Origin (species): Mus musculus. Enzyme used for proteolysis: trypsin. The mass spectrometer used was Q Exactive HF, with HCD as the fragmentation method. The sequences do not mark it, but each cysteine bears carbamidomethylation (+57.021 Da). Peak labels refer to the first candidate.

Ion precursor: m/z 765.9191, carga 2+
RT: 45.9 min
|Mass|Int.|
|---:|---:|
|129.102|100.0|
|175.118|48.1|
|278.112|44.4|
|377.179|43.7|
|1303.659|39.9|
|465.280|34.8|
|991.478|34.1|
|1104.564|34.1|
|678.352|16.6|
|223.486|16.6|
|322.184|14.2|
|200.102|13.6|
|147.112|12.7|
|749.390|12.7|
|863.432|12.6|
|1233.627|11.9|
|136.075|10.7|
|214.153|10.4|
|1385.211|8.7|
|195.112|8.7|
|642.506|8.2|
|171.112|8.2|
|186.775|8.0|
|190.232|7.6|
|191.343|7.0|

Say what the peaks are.
175.118 y1, 322.184 y2, 678.352 y6, 749.390 y7, 863.432 y8, 991.478 y9, 1104.564 y10, 1303.659 y12

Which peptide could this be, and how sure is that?
1) KVAQIQNAGLGEFR (firm)

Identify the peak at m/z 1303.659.
At m/z 1303.659: y12, corresponding to the last 12 residues (AQIQNAGLGEFR), charge 1+.

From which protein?
Pre-mRNA-splicing factor ISY1 homolog (Isy1, Q69ZQ2), residues 56 to 69; it is shared, with other genes numbering 1.